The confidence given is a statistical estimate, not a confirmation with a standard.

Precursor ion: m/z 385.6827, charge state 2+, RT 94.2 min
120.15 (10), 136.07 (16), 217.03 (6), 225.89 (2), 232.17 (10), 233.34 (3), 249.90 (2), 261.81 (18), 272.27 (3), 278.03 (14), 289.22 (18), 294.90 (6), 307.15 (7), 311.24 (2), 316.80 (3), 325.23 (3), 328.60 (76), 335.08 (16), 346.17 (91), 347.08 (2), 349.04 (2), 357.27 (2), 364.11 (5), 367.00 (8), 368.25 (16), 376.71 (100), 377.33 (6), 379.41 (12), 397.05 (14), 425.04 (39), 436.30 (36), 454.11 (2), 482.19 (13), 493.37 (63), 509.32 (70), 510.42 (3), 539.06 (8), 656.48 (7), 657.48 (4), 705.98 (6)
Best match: GGYGGFGR
Confidence: 99%
Not ruled out: n/a
Modified residues: none
Molecular formula: C34H47N11O10
Share of listed intensity explained: 53%
Source protein: Major ampullate spidroin 3B variant 3 (MaSp3B3, A0A8X6WIM3)
Neutral mass: 769.351 Da
Order not fixed by the main ion series: G7-R8
Ion assignments:
120.15 10 immonium F
136.07 16 immonium Y
217.03 6 ?
225.89 2 ?
232.17 10 y2
233.34 3 ?
249.90 2 ?
261.81 18 ?
272.27 3 ?
278.03 14 b3
289.22 18 ?
294.90 6 ?
307.15 7 a4
311.24 2 ?
316.80 3 ?
325.23 3 ?
328.60 76 y6++
335.08 16 b4
346.17 91 ?
347.08 2 ?
349.04 2 ?
357.27 2 y7++
364.11 5 a5
367.00 8 ?
368.25 16 ?
376.71 100 prec-H2O++
377.33 6 ?
379.41 12 y3
397.05 14 ?
425.04 39 ?
436.30 36 y4
454.11 2 ?
482.19 13 ?
493.37 63 y5
509.32 70 ?
510.42 3 ?
539.06 8 b6
656.48 7 y6
657.48 4 ?
705.98 6 ?

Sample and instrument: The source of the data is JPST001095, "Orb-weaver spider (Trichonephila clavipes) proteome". The sample originates from Trichonephila clavipes. Experimental condition: material: dragline silk. The proteins were cleaved with trypsin. Instrument = LTQ Orbitrap. The fragment scans are low resolution (about ±0.5 m/z).